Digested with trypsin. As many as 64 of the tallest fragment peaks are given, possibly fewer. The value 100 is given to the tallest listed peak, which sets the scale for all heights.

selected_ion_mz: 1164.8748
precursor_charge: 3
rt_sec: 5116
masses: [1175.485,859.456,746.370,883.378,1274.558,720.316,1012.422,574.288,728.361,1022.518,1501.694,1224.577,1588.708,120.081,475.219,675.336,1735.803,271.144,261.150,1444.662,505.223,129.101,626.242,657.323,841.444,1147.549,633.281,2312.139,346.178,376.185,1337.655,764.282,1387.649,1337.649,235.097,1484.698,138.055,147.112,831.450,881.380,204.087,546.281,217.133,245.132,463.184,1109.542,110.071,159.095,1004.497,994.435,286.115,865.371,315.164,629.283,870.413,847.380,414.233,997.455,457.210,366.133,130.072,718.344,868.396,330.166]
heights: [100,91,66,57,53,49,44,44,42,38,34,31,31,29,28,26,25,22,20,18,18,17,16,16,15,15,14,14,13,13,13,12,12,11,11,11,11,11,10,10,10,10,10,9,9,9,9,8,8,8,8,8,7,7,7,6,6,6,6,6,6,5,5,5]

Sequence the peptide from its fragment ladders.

Precursor m/z 1164.8748, charge 3+, neutral mass 3491.603 Da.

The y series goes from the C-terminus, and its starting value is water plus a proton (19.018):
y1 147.112: +128.094 = K
y3 376.185: +229.073 = maybe D + N; order not shown
y4 505.223: +129.038 = E
y5 633.281: +128.058 = Q
y6 720.316: +87.035 = S
y7 883.378: +163.062 = Y
y8 1012.422: +129.044 = E
y9 1175.485: +163.063 = Y
y10 1274.558: +99.073 = V
y11 1387.649: +113.091 = L/I
y12 1444.662: +57.013 = G
y13 1501.694: +57.032 = G
y14 1588.708: +87.014 = S
From the final y ion to the full peptide (MH+): 1903.90 = an open gap

The b ladder begins at 1.007 (a proton) and is read from the N-terminus:
b2 245.132: +244.125 = maybe F + P, or L/I + M; order not shown
b3 346.178: +101.046 = T
b4 475.219: +129.041 = E
b5 574.288: +99.069 = V
b6 675.336: +101.048 = T
b7 746.370: +71.034 = A
b8 859.456: +113.086 = L/I
b9 1022.518: +163.062 = Y
b10 1109.542: +87.024 = S
b11 1224.577: +115.035 = D
b12 1337.655: +113.078 = L/I
b13 1484.698: +147.043 = M(+15.99)

Given the precursor mass, the b ion at 1484.698 and the y ion at 1588.708 break bonds that are 420.21 apart: an open gap

Combined: [244.125 Da]TEVTALYSDLM(ox)[420.21 Da]SGGLVYEYSQE[229.073 Da]K. These steps give only the mass of each gap. L = Leu or Ile.

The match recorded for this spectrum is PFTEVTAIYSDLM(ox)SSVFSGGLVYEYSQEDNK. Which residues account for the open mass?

- PF: calculated 244.121, observed 244.125
- SSVF: calculated 420.201, observed 420.21
- DN: calculated 229.070, observed 229.073
The whole peptide comes to 3491.597 Da, against 3491.603 measured.

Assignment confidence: secure, 99%
Annotated peaks: imm(F) = 120.081; y1-H2O = 129.101; y1 = 147.112; a2 = 217.133; b2 = 245.132; int. SGGL = 315.164; int. TEV = 330.166; b3 = 346.178; y3 = 376.185; b4-H2O = 457.210; int. SDLM(ox) = 463.184; b4 = 475.219; y4 = 505.223; b5 = 574.288; y5 = 633.281; b6-H2O = 657.323; b6 = 675.336; y6 = 720.316; b7-H2O = 728.361; b7 = 746.370; b8-H2O = 841.444; b8 = 859.456; y7-H2O = 865.371; y15(2+) = 868.396; y7 = 883.378; b9-H2O = 1004.497; y8 = 1012.422; b9 = 1022.518; b10 = 1109.542; y9 = 1175.485; b11 = 1224.577; y10 = 1274.558; b12 = 1337.655; y11 = 1387.649; y12 = 1444.662; b13 = 1484.698; y13 = 1501.694; y14 = 1588.708; y15 = 1735.803